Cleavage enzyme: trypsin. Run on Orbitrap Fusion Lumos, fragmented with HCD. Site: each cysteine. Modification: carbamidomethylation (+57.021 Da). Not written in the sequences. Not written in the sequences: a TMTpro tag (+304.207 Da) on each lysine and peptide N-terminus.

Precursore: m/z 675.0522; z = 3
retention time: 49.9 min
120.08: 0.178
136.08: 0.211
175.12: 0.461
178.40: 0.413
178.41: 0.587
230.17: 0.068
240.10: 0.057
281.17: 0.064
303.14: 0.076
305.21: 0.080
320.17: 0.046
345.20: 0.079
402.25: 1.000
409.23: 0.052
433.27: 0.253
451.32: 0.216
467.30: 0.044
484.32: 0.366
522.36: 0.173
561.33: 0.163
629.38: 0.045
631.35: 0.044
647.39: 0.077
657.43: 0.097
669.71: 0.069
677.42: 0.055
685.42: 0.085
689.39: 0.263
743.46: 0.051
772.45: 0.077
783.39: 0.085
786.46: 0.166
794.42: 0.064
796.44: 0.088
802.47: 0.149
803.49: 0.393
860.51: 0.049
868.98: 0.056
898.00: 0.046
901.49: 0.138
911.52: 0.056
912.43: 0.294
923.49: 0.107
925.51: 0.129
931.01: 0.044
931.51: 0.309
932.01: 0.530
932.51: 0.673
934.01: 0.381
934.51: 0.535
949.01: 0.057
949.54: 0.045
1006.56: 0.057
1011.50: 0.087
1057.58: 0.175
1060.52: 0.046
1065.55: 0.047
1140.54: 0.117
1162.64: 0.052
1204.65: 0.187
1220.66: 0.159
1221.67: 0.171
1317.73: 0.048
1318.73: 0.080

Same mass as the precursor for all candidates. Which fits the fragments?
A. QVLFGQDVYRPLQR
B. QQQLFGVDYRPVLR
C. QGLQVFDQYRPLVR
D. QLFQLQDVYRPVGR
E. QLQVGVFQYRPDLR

The peptide is QQQLFGVDYRPVLR (B).

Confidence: 99%
Labelled peaks: imm. F = 120.08, imm. Y = 136.08, y1 = 175.12, tag ion = 305.21, internal YR = 320.17, y6^2+ = 402.25, b1 = 433.27, y4-NH3 = 467.30, y4 = 484.32, b2 = 561.33, b3 = 689.39, y6-NH3 = 786.46, b4 = 802.47, y6 = 803.49, y7-NH3 = 901.49, b5 = 949.54, b6 = 1006.56, y9-NH3 = 1057.58, y10-NH3 = 1204.65, b8 = 1220.66, y10 = 1221.67, y11-NH3 = 1317.73